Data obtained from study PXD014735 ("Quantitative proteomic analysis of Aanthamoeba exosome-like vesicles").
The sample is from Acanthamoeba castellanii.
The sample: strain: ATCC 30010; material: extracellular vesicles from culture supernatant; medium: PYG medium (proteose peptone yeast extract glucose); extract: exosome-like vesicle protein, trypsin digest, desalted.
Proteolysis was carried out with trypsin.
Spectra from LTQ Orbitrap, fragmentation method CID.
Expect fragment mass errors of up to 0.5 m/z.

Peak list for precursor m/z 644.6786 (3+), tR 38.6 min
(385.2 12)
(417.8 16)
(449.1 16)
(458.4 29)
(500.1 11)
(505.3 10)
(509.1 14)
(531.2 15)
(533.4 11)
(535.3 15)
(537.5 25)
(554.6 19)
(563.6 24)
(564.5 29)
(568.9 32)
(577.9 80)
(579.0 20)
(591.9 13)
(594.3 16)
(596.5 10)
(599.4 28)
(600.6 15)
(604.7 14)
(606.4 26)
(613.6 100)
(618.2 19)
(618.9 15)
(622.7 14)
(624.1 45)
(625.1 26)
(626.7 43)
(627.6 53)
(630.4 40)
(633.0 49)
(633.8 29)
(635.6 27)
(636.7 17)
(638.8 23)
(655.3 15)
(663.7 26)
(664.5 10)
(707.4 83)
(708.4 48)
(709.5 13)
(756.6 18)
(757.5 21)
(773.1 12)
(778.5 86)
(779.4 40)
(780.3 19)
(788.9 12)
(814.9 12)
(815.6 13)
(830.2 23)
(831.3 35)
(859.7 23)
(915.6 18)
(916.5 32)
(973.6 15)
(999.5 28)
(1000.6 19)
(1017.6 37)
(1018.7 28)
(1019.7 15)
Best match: FRNNLTLGTHATANFVR (confidence 0.99)
Modified residues: none; Calculated mass: 1931.0126 Da; Precursor error: +0.7 ppm; Share of listed intensity explained: 44%; Cleavages seen: 10 of 16; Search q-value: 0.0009; Species: Acanthamoeba castellanii; Observed mass: 1931.014 Da; Residues whose order the peaks leave open: F1-R2, N3-L7, V16-R17
Fragment assignments:
  535.3 y4
  606.4 y5
  707.4 y6
  778.5 y7
  915.6 y8
  458.4 y8++
  537.5 y10++
  814.9 y15++
  916.5 b8
  1017.6 b9
  577.9 b10++
  613.6 b11++
  756.6 b14++
  830.2 b15++
  568.9 b10-H2O++
  638.8 parent-H2O+++
  708.4 y6 iso1
  779.4 y7 iso1
  1018.7 b9 iso1